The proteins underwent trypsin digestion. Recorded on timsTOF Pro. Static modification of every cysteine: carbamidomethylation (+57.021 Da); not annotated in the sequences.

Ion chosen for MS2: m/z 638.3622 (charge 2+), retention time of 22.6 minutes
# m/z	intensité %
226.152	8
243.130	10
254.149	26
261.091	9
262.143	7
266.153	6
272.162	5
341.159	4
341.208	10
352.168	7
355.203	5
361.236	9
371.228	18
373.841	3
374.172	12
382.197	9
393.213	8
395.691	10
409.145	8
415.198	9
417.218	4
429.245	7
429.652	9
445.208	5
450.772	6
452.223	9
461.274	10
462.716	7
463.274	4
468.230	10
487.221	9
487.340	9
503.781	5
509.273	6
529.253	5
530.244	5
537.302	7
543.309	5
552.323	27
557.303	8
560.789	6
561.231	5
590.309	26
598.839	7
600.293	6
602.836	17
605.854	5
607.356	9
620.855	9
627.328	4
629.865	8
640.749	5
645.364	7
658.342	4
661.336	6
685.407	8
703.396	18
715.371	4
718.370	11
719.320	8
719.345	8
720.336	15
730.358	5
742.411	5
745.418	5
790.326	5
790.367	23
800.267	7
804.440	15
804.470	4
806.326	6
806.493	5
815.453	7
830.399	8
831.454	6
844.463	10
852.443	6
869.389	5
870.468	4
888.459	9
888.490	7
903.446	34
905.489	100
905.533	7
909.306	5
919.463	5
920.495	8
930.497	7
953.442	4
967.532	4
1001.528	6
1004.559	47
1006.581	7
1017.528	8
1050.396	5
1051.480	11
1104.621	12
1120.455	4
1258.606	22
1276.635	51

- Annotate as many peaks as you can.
  461.274 y4, 590.309 y5 +E, 703.396 y6 +I, 804.440 y7 +T, 905.489 y8 +T, 1004.559 y9 +V, 552.323 y10(2+) +V, 602.836 y11(2+) +T, 272.162 b3 +ATV, 371.228 b4 +V, 815.453 b8, 1001.528 b10 +AD, 888.459 y8-NH3, 543.309 y10-H2O(2+), 254.149 b3-H2O

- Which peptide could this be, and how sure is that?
  1. ATVVTTIEADKK - 0.99

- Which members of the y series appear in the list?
  y4, y5, y6, y7, y8, y9, y10 and y11.

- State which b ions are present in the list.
  b3, b4, b8 and b10.

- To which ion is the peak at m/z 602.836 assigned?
  The peak at m/z 602.836 is y11(2+): the last 11 residues (TVVTTIEADKK), charge 2+.